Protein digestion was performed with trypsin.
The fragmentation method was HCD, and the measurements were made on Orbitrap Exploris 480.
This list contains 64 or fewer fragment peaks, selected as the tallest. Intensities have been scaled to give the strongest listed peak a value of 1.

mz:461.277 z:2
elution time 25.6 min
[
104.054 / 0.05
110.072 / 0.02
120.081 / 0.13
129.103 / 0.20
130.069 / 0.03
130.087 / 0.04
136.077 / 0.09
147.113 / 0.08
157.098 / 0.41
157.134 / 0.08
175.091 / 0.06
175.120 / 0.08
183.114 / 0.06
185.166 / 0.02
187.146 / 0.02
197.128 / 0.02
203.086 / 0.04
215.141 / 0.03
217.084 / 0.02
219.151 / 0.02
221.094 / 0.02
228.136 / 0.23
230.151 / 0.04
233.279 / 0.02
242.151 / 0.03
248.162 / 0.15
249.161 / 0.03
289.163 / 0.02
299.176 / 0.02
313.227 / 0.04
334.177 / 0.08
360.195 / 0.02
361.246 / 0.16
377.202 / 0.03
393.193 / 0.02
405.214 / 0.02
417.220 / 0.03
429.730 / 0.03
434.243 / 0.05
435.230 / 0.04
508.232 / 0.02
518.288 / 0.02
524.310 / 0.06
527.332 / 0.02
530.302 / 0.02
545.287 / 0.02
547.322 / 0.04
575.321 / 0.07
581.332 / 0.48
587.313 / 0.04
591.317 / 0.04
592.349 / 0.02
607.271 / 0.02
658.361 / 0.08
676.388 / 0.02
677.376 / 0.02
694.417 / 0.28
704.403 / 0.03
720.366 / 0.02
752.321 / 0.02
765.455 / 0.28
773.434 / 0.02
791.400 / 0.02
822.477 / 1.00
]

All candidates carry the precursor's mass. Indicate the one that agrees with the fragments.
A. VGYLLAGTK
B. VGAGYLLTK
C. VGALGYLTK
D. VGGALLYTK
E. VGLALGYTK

Answer: C
b and y ions with a match: 5 for A, 8 for B, 10 for C, 6 for D and 6 for E.

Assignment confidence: 0.99
Fragment assignments: 822.477 = y_8 | 581.332 = y_5 | 157.098 = b_2 | 765.455 = y_7 | 694.417 = y_6 | 228.136 = b_3 | 129.103 = a_2 | 361.246 = y_3 | 248.162 = y_2 | 136.077 = imm Y | 334.177 = LGY internal | 147.113 = y_1 | 524.310 = y_4 | 130.087 = y_1-NH3 | 230.151 = y_2-H2O | 242.151 = GAL internal | 215.141 = LT internal | 221.094 = GY internal | 187.146 = LT-CO internal | 405.214 = ALGY internal | 197.128 = LT-H2O internal